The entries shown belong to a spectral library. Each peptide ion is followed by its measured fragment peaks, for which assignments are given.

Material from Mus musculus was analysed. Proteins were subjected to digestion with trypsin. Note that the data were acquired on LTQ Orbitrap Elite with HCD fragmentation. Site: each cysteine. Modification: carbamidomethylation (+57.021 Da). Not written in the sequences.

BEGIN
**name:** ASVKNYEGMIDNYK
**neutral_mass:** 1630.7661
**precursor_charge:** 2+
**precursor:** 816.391
| m/z | I | assignment |
| ---: | ---: | ---: |
| 129.102 | 1000 | y1-H2O |
| 130.086 | 90 | y1-NH3 |
| 136.076 | 188 | imm. Y |
| 147.113 | 166 | y1 |
| 159.076 | 82 | b2 |
| 178.274 | 76 |  |
| 178.293 | 301 |  |
| 228.170 | 165 | int(VK) |
| 240.134 | 118 | b3-H2O |
| 244.165 | 366 |  |
| 250.118 | 78 |  |
| 280.111 | 193 |  |
| 310.176 | 187 | y2 |
| 424.219 | 209 | y3 |
| 483.258 | 86 | b5-NH3 |
| 500.279 | 107 | b5 |
| 504.299 | 124 |  |
| 522.217 | 73 | y4-NH3 |
| 529.300 | 79 |  |
| 539.249 | 201 | y4 |
| 557.290 | 99 |  |
| 643.346 | 95 |  |
| 662.386 | 200 |  |
| 687.821 | 141 | y11^2+ |
| 792.390 | 71 | b7 |
| 807.881 | 98 | precursor-NH3^2+ |
| 840.390 | 243 | y7 |
| 929.488 | 98 |  |
| 930.497 | 109 |  |
| 931.474 | 130 |  |
| 951.414 | 68 | y8-H2O |
| 969.428 | 155 | y8 |
| 980.459 | 72 | b9 |
| 1062.569 | 78 |  |
| 1132.496 | 213 | y9 |
| 1229.513 | 76 | y10-NH3 |
| 1246.537 | 250 | y10 |
| 1322.751 | 72 |  |
| 1323.750 | 101 |  |
| 1374.645 | 108 | y11 |
END
How sure: 99%